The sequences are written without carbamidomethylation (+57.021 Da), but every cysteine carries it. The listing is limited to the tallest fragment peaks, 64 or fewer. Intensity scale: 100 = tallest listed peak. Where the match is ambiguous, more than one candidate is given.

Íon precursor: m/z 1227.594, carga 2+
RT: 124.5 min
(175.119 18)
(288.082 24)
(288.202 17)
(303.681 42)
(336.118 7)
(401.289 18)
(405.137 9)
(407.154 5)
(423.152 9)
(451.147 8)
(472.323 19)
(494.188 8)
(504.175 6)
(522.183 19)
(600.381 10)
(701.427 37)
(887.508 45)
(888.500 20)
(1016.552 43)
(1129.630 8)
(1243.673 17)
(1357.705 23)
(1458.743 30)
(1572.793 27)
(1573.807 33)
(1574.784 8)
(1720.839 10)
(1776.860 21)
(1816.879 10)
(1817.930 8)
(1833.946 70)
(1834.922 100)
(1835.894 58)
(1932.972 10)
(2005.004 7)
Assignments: y1 (175.119); b3 (288.082); y2 (288.202); int. N(+0.98)GY (336.118); y3 (401.289); int. N(+0.98)GYA (407.154); a4 (423.152); b4 (451.147); y4 (472.323); a5 (494.188); b5-H2O (504.175); b5 (522.183); y5 (600.381); y6 (701.427); y7 (887.508); y8 (1016.552); y9 (1129.630); y10 (1243.673); y11 (1357.705); y12 (1458.743); y13 (1572.793); y13 M+1 (1573.807); y16-NH3 (1816.879); y16 (1833.946); y17 (1932.972)
Likeliest peptide: DN(+0.98)GYAVGGFNTNNLEWTQAILR
Estimated confidence: highly likely
Calculated mass: 2453.1612 Da | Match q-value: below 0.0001 | Taxon: Streptococcus mutans

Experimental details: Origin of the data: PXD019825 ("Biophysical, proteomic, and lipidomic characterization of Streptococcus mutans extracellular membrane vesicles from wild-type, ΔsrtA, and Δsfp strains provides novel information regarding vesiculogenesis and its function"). The biological source of the sample is Streptococcus mutans serotype C. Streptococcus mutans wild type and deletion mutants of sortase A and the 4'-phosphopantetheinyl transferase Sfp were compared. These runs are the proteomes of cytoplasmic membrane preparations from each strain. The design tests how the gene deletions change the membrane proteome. Conditions of this sample: material: cytoplasmic membrane; medium: Terleckyj defined medium; genotype: wild type. Proteolytic enzyme: trypsin. Acquired on Q Exactive HF.